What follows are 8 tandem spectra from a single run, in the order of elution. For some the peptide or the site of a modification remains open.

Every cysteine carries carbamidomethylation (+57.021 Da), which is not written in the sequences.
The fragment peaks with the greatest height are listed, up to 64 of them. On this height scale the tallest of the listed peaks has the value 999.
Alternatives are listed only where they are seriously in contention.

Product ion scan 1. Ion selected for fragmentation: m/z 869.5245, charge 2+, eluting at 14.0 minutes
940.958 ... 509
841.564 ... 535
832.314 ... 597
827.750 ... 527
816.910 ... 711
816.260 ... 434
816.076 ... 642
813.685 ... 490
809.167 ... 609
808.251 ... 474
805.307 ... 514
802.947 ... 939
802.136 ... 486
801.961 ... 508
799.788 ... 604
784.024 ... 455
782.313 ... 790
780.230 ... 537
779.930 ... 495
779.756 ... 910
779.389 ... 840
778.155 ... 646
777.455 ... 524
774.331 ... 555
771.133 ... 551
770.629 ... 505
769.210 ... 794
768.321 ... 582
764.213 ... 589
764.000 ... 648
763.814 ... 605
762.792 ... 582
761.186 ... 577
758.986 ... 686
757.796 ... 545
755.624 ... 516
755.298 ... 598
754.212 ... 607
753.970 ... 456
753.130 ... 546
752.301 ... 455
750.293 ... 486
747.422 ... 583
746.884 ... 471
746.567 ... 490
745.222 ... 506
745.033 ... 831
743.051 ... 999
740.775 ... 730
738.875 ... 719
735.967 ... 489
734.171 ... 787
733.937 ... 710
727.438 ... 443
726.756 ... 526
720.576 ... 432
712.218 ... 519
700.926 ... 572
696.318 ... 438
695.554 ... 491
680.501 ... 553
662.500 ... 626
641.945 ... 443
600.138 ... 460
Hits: none found

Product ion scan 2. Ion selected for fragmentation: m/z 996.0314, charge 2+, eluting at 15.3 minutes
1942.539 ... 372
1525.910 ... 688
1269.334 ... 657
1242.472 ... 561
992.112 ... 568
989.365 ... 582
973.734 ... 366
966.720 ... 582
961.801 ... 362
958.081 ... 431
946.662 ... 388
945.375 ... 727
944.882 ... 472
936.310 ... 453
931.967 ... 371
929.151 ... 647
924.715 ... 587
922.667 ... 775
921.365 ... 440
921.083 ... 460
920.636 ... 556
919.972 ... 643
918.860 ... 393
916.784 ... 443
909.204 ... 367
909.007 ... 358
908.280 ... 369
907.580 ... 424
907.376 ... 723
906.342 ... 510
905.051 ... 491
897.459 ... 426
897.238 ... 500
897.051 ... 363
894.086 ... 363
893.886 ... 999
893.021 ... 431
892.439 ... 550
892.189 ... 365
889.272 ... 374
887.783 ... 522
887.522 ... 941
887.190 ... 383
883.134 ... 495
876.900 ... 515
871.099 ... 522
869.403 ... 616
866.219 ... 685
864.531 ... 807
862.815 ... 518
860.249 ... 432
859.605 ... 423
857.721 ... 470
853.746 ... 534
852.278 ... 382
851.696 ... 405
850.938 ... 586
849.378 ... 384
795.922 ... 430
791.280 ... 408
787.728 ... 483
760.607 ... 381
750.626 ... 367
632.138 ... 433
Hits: unidentified

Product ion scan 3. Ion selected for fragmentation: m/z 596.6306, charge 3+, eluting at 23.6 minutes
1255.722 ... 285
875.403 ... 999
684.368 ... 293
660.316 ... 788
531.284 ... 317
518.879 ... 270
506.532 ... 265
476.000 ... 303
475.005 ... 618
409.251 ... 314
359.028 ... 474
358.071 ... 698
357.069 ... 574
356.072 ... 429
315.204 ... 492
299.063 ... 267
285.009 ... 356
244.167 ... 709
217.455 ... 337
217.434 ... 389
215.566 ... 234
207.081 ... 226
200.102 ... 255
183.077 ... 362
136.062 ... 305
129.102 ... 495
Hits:
1. AQKVEQTQSQESEAPK: 0.90
Mass error: +0.1 ppm; Explained intensity: 45%; Protein match: Translation initiation factor IF-2 (infB, D8DXH9); Order not shown by the fragments: A1-Q2, K3-Q6, T7-Q8, S9-Q10, S12-E13, P15-K16
Marked peaks:
1255.722 ... 285 n/a
875.403 ... 999 y(8)
684.368 ... 293 b(6)
660.316 ... 788 y(6)
531.284 ... 317 y(5)
518.879 ... 270 n/a
506.532 ... 265 n/a
476.000 ... 303 n/a
475.005 ... 618 n/a
409.251 ... 314 b(4)-H2O
359.028 ... 474 n/a
358.071 ... 698 n/a
357.069 ... 574 n/a
356.072 ... 429 n/a
315.204 ... 492 y(3)
299.063 ... 267 n/a
285.009 ... 356 n/a
244.167 ... 709 y(2)
217.455 ... 337 n/a
217.434 ... 389 n/a
215.566 ... 234 n/a
207.081 ... 226 n/a
200.102 ... 255 b(2)
183.077 ... 362 b(2)-NH3
136.062 ... 305 n/a
129.102 ... 495 y(1)-H2O

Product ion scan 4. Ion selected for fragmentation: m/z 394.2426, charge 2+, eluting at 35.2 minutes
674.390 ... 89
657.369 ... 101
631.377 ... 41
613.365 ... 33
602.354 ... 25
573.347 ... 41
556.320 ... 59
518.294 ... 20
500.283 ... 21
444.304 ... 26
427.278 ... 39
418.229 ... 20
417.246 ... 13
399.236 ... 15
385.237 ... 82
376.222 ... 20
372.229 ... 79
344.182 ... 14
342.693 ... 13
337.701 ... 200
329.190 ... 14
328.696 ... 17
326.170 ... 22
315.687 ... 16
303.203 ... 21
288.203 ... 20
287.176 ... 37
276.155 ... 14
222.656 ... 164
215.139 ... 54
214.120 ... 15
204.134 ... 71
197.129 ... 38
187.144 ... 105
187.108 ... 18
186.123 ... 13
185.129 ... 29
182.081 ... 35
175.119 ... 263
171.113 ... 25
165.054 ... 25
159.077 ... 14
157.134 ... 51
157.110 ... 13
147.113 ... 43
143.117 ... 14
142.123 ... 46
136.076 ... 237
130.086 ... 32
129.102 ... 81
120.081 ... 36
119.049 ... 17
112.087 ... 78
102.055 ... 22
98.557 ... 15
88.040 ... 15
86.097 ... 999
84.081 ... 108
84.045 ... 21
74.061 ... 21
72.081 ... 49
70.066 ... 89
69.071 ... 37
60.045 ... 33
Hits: no confident match

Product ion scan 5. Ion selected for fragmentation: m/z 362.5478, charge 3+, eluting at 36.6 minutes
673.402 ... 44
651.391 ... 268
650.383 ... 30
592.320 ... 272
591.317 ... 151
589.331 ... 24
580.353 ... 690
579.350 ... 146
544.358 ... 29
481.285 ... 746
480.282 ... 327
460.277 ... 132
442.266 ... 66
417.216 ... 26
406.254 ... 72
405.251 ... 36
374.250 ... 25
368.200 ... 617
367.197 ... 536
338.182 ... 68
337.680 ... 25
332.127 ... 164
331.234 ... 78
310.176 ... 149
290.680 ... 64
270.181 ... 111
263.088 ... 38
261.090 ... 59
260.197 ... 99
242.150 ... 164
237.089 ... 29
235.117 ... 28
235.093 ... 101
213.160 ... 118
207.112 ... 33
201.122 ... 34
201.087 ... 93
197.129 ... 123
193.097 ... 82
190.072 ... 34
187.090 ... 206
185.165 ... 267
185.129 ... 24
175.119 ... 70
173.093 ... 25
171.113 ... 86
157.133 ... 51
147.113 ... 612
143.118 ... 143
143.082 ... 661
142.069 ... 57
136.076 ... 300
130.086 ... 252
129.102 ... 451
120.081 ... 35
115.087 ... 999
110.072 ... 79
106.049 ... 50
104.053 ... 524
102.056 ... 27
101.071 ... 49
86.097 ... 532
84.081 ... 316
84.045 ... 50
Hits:
1. LAEVEAVAKR: 0.35
Marked peaks:
673.402 ... 44 y(6)
651.391 ... 268 n/a
650.383 ... 30 n/a
592.320 ... 272 n/a
591.317 ... 151 n/a
589.331 ... 24 n/a
580.353 ... 690 n/a
579.350 ... 146 n/a
544.358 ... 29 y(5)
481.285 ... 746 n/a
480.282 ... 327 n/a
460.277 ... 132 n/a
442.266 ... 66 n/a
417.216 ... 26 n/a
406.254 ... 72 n/a
405.251 ... 36 n/a
374.250 ... 25 y(3)
368.200 ... 617 n/a
367.197 ... 536 n/a
338.182 ... 68 n/a
337.680 ... 25 n/a
332.127 ... 164 n/a
331.234 ... 78 n/a
310.176 ... 149 n/a
290.680 ... 64 n/a
270.181 ... 111 n/a
263.088 ... 38 n/a
261.090 ... 59 n/a
260.197 ... 99 n/a
242.150 ... 164 n/a
237.089 ... 29 n/a
235.117 ... 28 n/a
235.093 ... 101 n/a
213.160 ... 118 n/a
207.112 ... 33 n/a
201.122 ... 34 n/a
201.087 ... 93 n/a
197.129 ... 123 n/a
193.097 ... 82 n/a
190.072 ... 34 n/a
187.090 ... 206 n/a
185.165 ... 267 n/a
185.129 ... 24 b(2)
175.119 ... 70 y(1)
173.093 ... 25 n/a
171.113 ... 86 n/a
157.133 ... 51 a(2)
147.113 ... 612 n/a
143.118 ... 143 n/a
143.082 ... 661 n/a
142.069 ... 57 n/a
136.076 ... 300 n/a
130.086 ... 252 n/a
129.102 ... 451 n/a
120.081 ... 35 n/a
115.087 ... 999 n/a
110.072 ... 79 n/a
106.049 ... 50 n/a
104.053 ... 524 n/a
102.056 ... 27 E immonium
101.071 ... 49 n/a
86.097 ... 532 L/I immonium
84.081 ... 316 K-NH3 immonium
84.045 ... 50 E-H2O immonium
Likely co-fragmented peptide: AAVIGYK (2+, m/z 361.22): b(2) 143.082, y(1) 147.113, b(3) 242.150, y(2) 310.176, y(3) 367.197, y(4) 480.282, y(5) 579.350

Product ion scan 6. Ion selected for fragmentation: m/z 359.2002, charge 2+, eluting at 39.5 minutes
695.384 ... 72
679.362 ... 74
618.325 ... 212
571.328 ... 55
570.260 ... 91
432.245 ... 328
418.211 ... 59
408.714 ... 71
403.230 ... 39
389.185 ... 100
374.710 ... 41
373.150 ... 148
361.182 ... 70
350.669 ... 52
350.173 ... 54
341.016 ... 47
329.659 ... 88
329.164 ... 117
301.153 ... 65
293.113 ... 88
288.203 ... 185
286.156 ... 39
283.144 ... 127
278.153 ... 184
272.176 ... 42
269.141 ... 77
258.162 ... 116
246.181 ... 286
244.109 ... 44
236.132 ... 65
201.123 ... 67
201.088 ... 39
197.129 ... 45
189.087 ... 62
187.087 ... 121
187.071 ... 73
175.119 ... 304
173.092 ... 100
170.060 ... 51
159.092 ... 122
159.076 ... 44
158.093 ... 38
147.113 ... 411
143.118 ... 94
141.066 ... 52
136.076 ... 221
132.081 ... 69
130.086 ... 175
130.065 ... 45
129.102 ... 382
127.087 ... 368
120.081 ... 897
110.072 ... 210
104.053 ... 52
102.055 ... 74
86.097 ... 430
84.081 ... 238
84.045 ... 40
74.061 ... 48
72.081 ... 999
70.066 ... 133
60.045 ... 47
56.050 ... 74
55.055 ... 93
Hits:
1. VLSGGER: 0.55
Marked peaks:
695.384 ... 72 n/a
679.362 ... 74 n/a
618.325 ... 212 y(6)
571.328 ... 55 n/a
570.260 ... 91 n/a
432.245 ... 328 n/a
418.211 ... 59 y(4)
408.714 ... 71 n/a
403.230 ... 39 n/a
389.185 ... 100 n/a
374.710 ... 41 n/a
373.150 ... 148 n/a
361.182 ... 70 y(3)
350.669 ... 52 n/a
350.173 ... 54 n/a
341.016 ... 47 n/a
329.659 ... 88 n/a
329.164 ... 117 n/a
301.153 ... 65 y(6)-NH3 2+
293.113 ... 88 n/a
288.203 ... 185 n/a
286.156 ... 39 y(2)-H2O
283.144 ... 127 n/a
278.153 ... 184 n/a
272.176 ... 42 n/a
269.141 ... 77 n/a
258.162 ... 116 n/a
246.181 ... 286 n/a
244.109 ... 44 n/a
236.132 ... 65 n/a
201.123 ... 67 n/a
201.088 ... 39 n/a
197.129 ... 45 n/a
189.087 ... 62 n/a
187.087 ... 121 n/a
187.071 ... 73 n/a
175.119 ... 304 y(1)
173.092 ... 100 n/a
170.060 ... 51 n/a
159.092 ... 122 n/a
159.076 ... 44 n/a
158.093 ... 38 y(1)-NH3
147.113 ... 411 n/a
143.118 ... 94 n/a
141.066 ... 52 n/a
136.076 ... 221 n/a
132.081 ... 69 n/a
130.086 ... 175 n/a
130.065 ... 45 n/a
129.102 ... 382 n/a
127.087 ... 368 n/a
120.081 ... 897 n/a
110.072 ... 210 n/a
104.053 ... 52 n/a
102.055 ... 74 E immonium
86.097 ... 430 L/I immonium
84.081 ... 238 n/a
84.045 ... 40 E-H2O immonium
74.061 ... 48 n/a
72.081 ... 999 V immonium
70.066 ... 133 n/a
60.045 ... 47 S immonium
56.050 ... 74 n/a
55.055 ... 93 n/a

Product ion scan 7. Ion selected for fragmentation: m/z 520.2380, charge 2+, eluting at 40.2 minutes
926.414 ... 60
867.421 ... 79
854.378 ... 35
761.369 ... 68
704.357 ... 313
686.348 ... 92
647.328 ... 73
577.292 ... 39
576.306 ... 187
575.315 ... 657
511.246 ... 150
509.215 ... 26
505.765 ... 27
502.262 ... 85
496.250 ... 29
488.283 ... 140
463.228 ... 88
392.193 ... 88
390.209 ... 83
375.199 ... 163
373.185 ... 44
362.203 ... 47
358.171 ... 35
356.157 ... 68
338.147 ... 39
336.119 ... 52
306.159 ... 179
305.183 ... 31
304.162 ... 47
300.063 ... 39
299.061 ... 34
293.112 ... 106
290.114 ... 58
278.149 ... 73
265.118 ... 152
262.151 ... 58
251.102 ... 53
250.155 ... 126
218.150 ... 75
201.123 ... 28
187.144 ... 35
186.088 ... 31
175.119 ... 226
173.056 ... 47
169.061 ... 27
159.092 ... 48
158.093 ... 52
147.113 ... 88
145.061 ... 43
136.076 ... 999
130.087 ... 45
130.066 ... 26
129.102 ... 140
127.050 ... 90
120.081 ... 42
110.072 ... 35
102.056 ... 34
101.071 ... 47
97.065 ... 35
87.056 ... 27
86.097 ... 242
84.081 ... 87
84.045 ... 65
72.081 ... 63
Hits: unknown

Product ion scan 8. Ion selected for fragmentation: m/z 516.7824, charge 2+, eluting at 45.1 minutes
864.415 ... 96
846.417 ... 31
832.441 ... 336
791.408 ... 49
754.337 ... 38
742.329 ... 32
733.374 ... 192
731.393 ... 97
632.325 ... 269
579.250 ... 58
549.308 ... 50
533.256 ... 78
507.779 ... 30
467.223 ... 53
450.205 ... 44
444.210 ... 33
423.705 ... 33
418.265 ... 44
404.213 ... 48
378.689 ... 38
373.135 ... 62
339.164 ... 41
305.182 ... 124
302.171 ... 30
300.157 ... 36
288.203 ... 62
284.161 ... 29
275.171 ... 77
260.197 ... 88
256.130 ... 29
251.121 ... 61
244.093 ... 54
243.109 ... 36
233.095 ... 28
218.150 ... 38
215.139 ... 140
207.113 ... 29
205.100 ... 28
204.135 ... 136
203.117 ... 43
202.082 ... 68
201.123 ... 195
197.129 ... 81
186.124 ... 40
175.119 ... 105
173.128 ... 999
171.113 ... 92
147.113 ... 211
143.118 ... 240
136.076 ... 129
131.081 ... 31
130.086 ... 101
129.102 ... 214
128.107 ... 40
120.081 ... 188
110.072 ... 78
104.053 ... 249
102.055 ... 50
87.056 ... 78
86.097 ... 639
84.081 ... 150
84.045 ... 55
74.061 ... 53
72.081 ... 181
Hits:
1. KEEDLSAIK: 0.45
Marked peaks:
864.415 ... 96 n/a
846.417 ... 31 n/a
832.441 ... 336 n/a
791.408 ... 49 n/a
754.337 ... 38 n/a
742.329 ... 32 n/a
733.374 ... 192 n/a
731.393 ... 97 n/a
632.325 ... 269 n/a
579.250 ... 58 n/a
549.308 ... 50 n/a
533.256 ... 78 n/a
507.779 ... 30 prec-H2O 2+
467.223 ... 53 n/a
450.205 ... 44 n/a
444.210 ... 33 n/a
423.705 ... 33 n/a
418.265 ... 44 y(4)
404.213 ... 48 n/a
378.689 ... 38 n/a
373.135 ... 62 n/a
339.164 ... 41 n/a
305.182 ... 124 n/a
302.171 ... 30 n/a
300.157 ... 36 n/a
288.203 ... 62 n/a
284.161 ... 29 n/a
275.171 ... 77 n/a
260.197 ... 88 y(2)
256.130 ... 29 n/a
251.121 ... 61 n/a
244.093 ... 54 n/a
243.109 ... 36 n/a
233.095 ... 28 n/a
218.150 ... 38 n/a
215.139 ... 140 n/a
207.113 ... 29 n/a
205.100 ... 28 n/a
204.135 ... 136 n/a
203.117 ... 43 n/a
202.082 ... 68 n/a
201.123 ... 195 y(4)-NH3 2+
197.129 ... 81 n/a
186.124 ... 40 n/a
175.119 ... 105 n/a
173.128 ... 999 n/a
171.113 ... 92 n/a
147.113 ... 211 y(1)
143.118 ... 240 n/a
136.076 ... 129 n/a
131.081 ... 31 n/a
130.086 ... 101 y(1)-NH3
129.102 ... 214 y(1)-H2O
128.107 ... 40 n/a
120.081 ... 188 n/a
110.072 ... 78 n/a
104.053 ... 249 n/a
102.055 ... 50 E immonium
87.056 ... 78 n/a
86.097 ... 639 L/I immonium
84.081 ... 150 K-NH3 immonium
84.045 ... 55 E-H2O immonium
74.061 ... 53 n/a
72.081 ... 181 n/a
Likely co-fragmented peptide: GLMTVEEAGK (2+, m/z 517.76): b(2) 171.113, y(2) 204.135, y(3) 275.171, y(4) 404.213, y(5) 533.256, y(6) 632.325, y(7) 733.374, y(8) 864.415

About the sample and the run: This one is from Segatella baroniae B14. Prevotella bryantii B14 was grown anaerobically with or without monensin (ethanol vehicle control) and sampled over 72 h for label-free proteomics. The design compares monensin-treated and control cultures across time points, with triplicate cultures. Sample conditions: strain: B14; material: cells; medium: M2-B. For digestion, trypsin was used. The fragmentation method was HCD, and the measurements were made on Q Exactive HF.